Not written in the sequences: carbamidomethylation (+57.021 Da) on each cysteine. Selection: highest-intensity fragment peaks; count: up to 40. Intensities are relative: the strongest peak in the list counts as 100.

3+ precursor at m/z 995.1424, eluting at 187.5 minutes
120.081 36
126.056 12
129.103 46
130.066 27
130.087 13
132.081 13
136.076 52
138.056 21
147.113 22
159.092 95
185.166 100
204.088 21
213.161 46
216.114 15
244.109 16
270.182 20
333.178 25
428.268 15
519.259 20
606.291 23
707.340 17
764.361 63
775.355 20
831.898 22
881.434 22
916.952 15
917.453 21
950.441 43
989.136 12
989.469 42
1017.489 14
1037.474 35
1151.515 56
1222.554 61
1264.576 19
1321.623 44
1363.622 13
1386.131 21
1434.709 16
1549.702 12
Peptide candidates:
1. IVGWGEDAEDKYWIVANSWGTSWGEK (near certain, 99%)
Modifications: none
Elemental formula: C138H191N33O42
Mass error: +7.7 ppm
Share of listed intensity explained: 88%
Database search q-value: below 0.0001
Protein: TIN-ag-RP (100144548, A0MA79)
Residues: 353-378
Measured neutral mass: 2982.405 Da
Interpreted peaks:
a2: 185.166
Imm-W: 159.092
y7: 764.361
y11: 1222.554
y10: 1151.515
Imm-Y: 136.076
y1-H2O: 129.103
b2: 213.161
y12: 1321.623
y8: 950.441
precursor-NH3^3: 989.469
y9: 1037.474
y3: 333.178
y5: 606.291
b15^2: 881.434
y1: 147.113
b14^2: 831.898
y24^2: 1386.131
b16^2 13C: 917.453
b3: 270.182
b13^2: 775.355
y4: 519.259
y22^2: 1264.576
y6: 707.340
int(GW): 244.109
y13: 1434.709
b16^2: 916.952
int(GW-CO): 216.114
b18^2: 1017.489
y1-NH3: 130.087
b12: 1363.622
b13: 1549.702
precursor-H2O^3: 989.136

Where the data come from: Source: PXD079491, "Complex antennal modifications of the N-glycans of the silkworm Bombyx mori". The sample was prepared from Bombyx mori. The study characterises the N-glycome and N-glycoproteome of the silkworm Bombyx mori larvae and pupae, including virus-susceptible and virus-resistant strains, and finds glucuronylated and phosphorylcholine-modified glycans. The deposited run is a HILIC-enriched tryptic glycopeptide sample used to identify which proteins carry these glycans. The sample: extract: HILIC glycopeptide enrichment, trypsin in-solution digest. Enzyme: trypsin. These are HCD spectra acquired on Q Exactive HF.